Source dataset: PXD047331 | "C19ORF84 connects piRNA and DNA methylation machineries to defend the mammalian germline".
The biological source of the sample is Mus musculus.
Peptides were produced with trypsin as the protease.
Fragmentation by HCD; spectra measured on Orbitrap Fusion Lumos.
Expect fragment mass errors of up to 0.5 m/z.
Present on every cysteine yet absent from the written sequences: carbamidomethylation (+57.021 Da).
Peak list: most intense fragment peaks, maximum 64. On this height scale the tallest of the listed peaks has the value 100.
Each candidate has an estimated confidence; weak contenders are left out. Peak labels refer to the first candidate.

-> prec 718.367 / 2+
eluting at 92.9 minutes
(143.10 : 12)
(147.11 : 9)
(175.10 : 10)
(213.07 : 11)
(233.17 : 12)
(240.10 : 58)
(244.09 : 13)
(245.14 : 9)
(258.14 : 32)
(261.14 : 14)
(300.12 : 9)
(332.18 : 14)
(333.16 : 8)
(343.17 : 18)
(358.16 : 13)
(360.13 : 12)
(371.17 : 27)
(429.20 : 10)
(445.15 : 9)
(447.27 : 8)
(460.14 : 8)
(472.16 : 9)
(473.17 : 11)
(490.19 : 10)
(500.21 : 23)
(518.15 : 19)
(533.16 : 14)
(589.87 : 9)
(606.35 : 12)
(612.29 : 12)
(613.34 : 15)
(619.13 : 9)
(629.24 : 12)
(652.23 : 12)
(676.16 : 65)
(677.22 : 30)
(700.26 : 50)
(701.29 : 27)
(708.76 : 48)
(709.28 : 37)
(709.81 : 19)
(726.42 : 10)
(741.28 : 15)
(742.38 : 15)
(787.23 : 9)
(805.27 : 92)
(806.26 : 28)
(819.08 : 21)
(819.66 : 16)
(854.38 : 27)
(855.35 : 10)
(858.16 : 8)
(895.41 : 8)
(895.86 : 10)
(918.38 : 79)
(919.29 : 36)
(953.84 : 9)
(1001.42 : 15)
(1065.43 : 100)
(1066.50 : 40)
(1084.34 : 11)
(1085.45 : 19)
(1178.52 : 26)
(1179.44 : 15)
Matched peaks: y1 (147.11), b3-H2O (240.10), y2 (244.09), b3 (258.14), a4 (343.17), y3 (358.16), b4 (371.17), a5 (490.19), b5-H2O (500.21), b5 (518.15), y9++ (533.16), y10++ (589.87), b6-H2O (613.34), y5 (619.13), y6 (676.16), y6 13C (677.22), precursor-H2O++ (709.28), b7-H2O (742.38), y7-H2O (787.23), y7 (805.27), y7 13C (806.26), y8 (918.38), y8 13C (919.29), y9 (1065.43), y9 13C (1066.50), y10 (1178.52), y10 13C (1179.44)
Peptide matches:
#1 ASVLFIEGNM[+15.9949]NPK	0.99
Calculated mass: 1434.7177 Da
Explained intensity: 61%
Bonds covered: 9 of 12
From protein: PWWP domain-containing DNA repair factor 3A (Pwwp3a, Q6DID5)
Position in protein: 411-423
Protein's organism: Mus musculus
Residues whose order the peaks leave open: A1-V3, N9-M10